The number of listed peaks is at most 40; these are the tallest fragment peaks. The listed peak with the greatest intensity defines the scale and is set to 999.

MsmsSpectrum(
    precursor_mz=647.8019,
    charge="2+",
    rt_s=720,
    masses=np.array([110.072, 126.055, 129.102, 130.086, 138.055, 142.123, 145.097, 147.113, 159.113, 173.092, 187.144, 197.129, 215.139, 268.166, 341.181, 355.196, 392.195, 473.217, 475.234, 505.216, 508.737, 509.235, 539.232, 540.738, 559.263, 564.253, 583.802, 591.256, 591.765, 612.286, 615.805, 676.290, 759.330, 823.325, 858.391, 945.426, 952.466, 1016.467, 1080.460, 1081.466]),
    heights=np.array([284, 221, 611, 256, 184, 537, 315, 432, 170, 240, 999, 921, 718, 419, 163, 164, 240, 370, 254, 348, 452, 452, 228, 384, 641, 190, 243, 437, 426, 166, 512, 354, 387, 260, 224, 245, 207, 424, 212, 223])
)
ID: ITASVM(ox)HM(ox)GGMK
Estimated confidence: 95%
Mods: oxidation on M6 and oxidation on M8
Formula: C52H91N15O17S3
Mass error: +1.0 ppm
Share of listed intensity explained: 83%
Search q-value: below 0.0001
Precursor neutral mass: 1293.589 Da
Stretches of unproven order: S4-V5
Peak labels: 110.072: immonium H, 129.102: y1-H2O+, 130.086: y1-NH3+, 145.097: internal TA-CO, 147.113: y1+, 173.092: internal TA, 187.144: a2+, 197.129: b2-H2O+, 215.139: b2+, 268.166: b3-H2O+, 355.196: b4-H2O+, 392.195: y4+, 473.217: y9-CH4SO++, 475.234: y5-CH4SO+, 505.216: y9++, 508.737: y10-CH4SO++, 509.235: b10++, 539.232: y5+, 540.738: y10++, 559.263: y11-CH4SO++, 591.256: y11++, 615.805: precursor-CH4SO++, 676.290: y6+, 759.330: y7-CH4SO+, 823.325: y7+, 858.391: y8-CH4SO+, 945.426: y9-CH4SO+, 1016.467: y10-CH4SO+, 1080.460: y10+, 1081.466: y10+ iso1

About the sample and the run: Material from Diaphorina citri was analysed. The study compares protein profiles of blue and non-blue (gray and yellow) color morphs of the Asian citrus psyllid, which differ in flight capacity and in how efficiently they transmit the Huanglongbing-associated bacterium. It also asks how infection with that bacterium changes the abundance of immunity-related proteins in each morph. Protein cleavage by trypsin. The instrument was Q Exactive.